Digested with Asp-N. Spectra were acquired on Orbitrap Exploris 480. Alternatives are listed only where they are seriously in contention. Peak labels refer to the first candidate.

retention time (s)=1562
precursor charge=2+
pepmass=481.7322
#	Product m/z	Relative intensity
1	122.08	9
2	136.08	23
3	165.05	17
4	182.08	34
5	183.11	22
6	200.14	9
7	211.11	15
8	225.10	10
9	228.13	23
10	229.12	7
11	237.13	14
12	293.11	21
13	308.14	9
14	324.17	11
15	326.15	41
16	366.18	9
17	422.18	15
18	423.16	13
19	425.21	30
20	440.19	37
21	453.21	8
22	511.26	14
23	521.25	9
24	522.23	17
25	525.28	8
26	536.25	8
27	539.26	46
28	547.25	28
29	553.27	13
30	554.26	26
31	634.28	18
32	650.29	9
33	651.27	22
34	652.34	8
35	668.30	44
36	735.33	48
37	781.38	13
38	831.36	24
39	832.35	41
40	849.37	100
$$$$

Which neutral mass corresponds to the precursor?
First m/z − 1.00728, then × 2: 961.450 Da.

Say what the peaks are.
849.37 y7, 735.33 y6, 326.15 int TSH, 832.35 y7-NH3, 440.19 int NTSH, 182.08 y1, 425.21 int TSHV, 547.25 y4, 831.36 y7-H2O, 136.08 Imm-Y, 228.13 b2, 293.11 y2-H2O, 634.28 y5, 211.11 b2-NH3, 237.13 int HV, 781.38 b7, 553.27 b5, 324.17 int SHV, 225.10 int SH, 308.14 int TSH-H2O, 200.14 a2, 366.18 int HVE, 453.21 int SHVE, 652.34 b6, 536.25 b5-NH3, 525.28 a5, 229.12 int VE

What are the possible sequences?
{"INTSHVEY": "99%"}

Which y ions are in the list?
y1, y4, y5, y6 and y7.

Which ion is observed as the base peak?
mz=849.37; ion=y7; description=the last 7 residues (NTSHVEY), charge 1+